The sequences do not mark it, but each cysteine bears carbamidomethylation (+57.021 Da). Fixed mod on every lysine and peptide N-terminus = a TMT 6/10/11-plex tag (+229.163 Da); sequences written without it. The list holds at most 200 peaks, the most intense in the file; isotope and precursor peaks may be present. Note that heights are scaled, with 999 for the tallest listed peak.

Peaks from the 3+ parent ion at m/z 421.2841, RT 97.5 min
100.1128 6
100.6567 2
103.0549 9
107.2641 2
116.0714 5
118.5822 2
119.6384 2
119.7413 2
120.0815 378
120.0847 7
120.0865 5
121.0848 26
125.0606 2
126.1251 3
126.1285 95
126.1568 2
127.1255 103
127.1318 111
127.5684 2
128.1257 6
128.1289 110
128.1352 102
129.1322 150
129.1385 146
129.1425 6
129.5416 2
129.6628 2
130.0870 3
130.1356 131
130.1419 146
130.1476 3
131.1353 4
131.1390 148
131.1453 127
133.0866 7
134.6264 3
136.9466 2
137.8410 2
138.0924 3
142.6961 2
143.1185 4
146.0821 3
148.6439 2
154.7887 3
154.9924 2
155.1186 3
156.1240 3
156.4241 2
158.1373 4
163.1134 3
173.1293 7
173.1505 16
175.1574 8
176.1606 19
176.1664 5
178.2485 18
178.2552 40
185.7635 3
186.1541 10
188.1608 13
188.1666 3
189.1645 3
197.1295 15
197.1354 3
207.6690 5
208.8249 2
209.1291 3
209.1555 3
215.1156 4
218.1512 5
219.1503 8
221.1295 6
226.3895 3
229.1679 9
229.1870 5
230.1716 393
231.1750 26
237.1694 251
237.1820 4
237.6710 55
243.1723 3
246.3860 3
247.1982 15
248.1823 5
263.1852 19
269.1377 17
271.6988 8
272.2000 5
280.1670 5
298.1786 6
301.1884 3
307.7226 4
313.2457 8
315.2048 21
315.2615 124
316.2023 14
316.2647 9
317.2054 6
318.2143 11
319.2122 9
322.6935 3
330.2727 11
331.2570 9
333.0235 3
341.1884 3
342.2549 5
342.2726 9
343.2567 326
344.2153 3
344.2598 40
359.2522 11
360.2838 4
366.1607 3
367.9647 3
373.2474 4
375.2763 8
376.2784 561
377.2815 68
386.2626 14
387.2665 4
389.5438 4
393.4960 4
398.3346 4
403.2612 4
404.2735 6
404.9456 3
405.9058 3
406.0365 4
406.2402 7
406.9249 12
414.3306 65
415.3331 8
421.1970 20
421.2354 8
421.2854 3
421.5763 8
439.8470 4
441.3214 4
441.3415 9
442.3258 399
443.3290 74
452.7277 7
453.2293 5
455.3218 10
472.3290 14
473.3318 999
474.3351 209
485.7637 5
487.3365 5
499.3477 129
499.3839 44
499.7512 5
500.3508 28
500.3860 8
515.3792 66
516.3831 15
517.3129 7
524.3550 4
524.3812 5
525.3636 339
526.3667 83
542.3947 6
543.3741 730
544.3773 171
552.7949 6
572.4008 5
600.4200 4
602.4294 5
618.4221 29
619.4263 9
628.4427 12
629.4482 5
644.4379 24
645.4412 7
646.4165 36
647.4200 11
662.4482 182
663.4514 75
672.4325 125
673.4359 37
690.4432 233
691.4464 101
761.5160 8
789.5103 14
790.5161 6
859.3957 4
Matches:
1) LVTFVPK (near certain)
Chemical formula: C56[13C]8H106N10[15N]2O13; Calculated monoisotopic mass: 1260.8211 Da; Mass error: +7.4 ppm; Explained intensity: 88%; Backbone bonds with an ion: 6 of 6; Measured neutral mass: 1260.830 Da; Residues the ladder does not order: none
Peak annotations: y1 376.2784 | y2 473.3318 | y2++ 237.1694 | y3 572.4008 | b1 343.2567 | b2 442.3258 | b3 543.3741 | b4 690.4432 | b5 789.5103 | y1-NH3 359.2522 | y2-H2O 455.3218 | b3-H2O 525.3636 | b4-H2O 672.4325 | a1 315.2615 | a2 414.3306 | a3 515.3792 | a4 662.4482 | a5 761.5160 | precursor+++ 421.2854 | int. VP 197.1295 | immonium F 120.0815 | tag ion 230.1716 | reporter ion 126.1251 | reporter ion 126.1285 | reporter ion 127.1255 | reporter ion 127.1318 | reporter ion 128.1257 | reporter ion 128.1289 | reporter ion 128.1352 | reporter ion 129.1322 | reporter ion 129.1385 | reporter ion 129.1425 | reporter ion 130.1356 | reporter ion 130.1419 | reporter ion 130.1476 | reporter ion 131.1353 | reporter ion 131.1390 | reporter ion 131.1453 | immonium F isotope 121.0848 | tag ion isotope 231.1750 | y2++ isotope 237.6710 | a1 isotope 316.2647 | b1 isotope 344.2598 | y1 isotope 377.2815 | a2 isotope 415.3331 | b2 isotope 443.3290 | y2 isotope 474.3351 | a3 isotope 516.3831 | b3-H2O isotope 526.3667 | b3 isotope 544.3773 | a4 isotope 663.4514 | b4-H2O isotope 673.4359 | b4 isotope 691.4464 | b5 isotope 790.5161

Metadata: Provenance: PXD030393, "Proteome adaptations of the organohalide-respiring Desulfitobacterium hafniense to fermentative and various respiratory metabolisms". This one is from Desulfitobacterium hafniense DCB-2. Digest: trypsin. The fragmentation method was HCD, and the measurements were made on Orbitrap Fusion Lumos.